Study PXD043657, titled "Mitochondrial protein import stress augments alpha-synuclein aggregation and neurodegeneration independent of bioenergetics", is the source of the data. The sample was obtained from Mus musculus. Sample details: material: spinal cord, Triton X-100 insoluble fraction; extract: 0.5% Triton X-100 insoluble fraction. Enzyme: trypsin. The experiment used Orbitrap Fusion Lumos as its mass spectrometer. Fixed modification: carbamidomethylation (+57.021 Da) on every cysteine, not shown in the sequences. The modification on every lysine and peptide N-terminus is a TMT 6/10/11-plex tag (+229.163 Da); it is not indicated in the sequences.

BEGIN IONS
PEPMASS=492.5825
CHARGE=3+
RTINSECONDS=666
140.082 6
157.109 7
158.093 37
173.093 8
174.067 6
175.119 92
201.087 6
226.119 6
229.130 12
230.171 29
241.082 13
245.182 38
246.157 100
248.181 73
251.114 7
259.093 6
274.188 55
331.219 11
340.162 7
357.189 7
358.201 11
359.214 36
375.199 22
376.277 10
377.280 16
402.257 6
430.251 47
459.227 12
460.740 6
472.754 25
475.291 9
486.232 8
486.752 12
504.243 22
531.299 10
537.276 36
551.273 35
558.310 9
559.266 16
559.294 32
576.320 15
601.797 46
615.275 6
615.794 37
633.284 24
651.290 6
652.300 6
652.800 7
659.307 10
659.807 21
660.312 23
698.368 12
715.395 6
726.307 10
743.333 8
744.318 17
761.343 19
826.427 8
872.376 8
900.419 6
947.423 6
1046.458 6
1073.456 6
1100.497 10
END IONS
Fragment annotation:
m/z 157.109: y1-18
m/z 158.093: y1-17
m/z 173.093: AE-28 internal
m/z 175.119: y1
m/z 201.087: AE internal
m/z 229.130: y2-17
m/z 230.171: intact tag
m/z 241.082: EE-18 internal
m/z 246.157: y2
m/z 259.093: EE internal
m/z 331.219: a1
m/z 357.189: y3-18
m/z 358.201: b4^2
m/z 359.214: b1
m/z 375.199: y3
m/z 402.257: a2
m/z 430.251: b2
m/z 459.227: y7^2
m/z 486.232: y4-18
m/z 486.752: b6^2
m/z 504.243: y4
m/z 531.299: a3
m/z 551.273: b7^2
m/z 559.266: y9^2
m/z 559.294: b3
m/z 615.275: y5-18
m/z 615.794: b8^2
m/z 633.284: y5
m/z 698.368: b4-17
m/z 715.395: b4
m/z 743.333: y6-18
m/z 744.318: y6-17
m/z 761.343: y6
m/z 826.427: b5-17
m/z 900.419: y7-17
m/z 1100.497: y9-17
ID: EAERQEEEAR - secure, 99%
Mods: only the fixed ones; Elemental formula: C56[13C]4H99N18[15N]O24; Monoisotopic mass: 1474.7215 Da; Error: +2.8 ppm; Explained intensity: 61%; Bond coverage: 9 of 9